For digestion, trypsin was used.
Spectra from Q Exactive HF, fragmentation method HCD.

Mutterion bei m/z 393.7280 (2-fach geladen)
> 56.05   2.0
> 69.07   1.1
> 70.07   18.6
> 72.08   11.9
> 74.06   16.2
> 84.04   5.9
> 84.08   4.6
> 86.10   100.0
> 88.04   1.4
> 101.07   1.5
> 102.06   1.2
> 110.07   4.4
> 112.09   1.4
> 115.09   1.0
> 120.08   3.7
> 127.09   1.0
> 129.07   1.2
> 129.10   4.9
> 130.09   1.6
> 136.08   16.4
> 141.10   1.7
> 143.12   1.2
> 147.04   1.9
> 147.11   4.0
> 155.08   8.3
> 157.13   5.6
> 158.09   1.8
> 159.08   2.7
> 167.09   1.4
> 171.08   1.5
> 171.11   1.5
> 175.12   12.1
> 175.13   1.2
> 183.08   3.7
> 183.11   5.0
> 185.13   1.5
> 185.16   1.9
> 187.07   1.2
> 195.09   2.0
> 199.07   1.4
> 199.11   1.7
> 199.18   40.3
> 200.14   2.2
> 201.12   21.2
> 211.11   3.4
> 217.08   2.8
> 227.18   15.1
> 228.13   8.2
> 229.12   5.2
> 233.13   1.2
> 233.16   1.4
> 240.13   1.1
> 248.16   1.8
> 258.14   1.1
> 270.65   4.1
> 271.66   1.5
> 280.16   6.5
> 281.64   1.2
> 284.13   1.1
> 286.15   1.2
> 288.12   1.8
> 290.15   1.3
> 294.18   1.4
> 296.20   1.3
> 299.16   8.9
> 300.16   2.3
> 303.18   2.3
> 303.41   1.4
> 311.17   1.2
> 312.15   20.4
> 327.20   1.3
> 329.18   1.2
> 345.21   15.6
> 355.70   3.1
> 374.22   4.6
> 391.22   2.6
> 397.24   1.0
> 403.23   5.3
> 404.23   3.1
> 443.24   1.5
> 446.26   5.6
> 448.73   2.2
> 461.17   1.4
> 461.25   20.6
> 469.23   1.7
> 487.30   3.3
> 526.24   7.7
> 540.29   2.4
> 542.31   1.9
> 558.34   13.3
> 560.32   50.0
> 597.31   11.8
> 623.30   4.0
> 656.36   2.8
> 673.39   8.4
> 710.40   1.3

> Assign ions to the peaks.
[(84.04, "imm(Q-NH3)"), (86.10, "imm(L/I)"), (88.04, "a1"), (101.07, "imm(Q)"), (112.09, "imm(R-NH3)"), (158.09, "y1-NH3"), (175.12, "y1"), (201.12, "a2"), (211.11, "b2-H2O"), (229.12, "b2"), (286.15, "y2-NH3"), (300.16, "b3"), (303.18, "y2"), (374.22, "y3"), (487.30, "y4"), (558.34, "y5")]

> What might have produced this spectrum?
DIAIAQR 0.95

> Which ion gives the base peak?
The annotation at m/z 86.10 is imm(L/I), which stands for the immonium ion of leucine or isoleucine.

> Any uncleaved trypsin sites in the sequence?
No missed sites.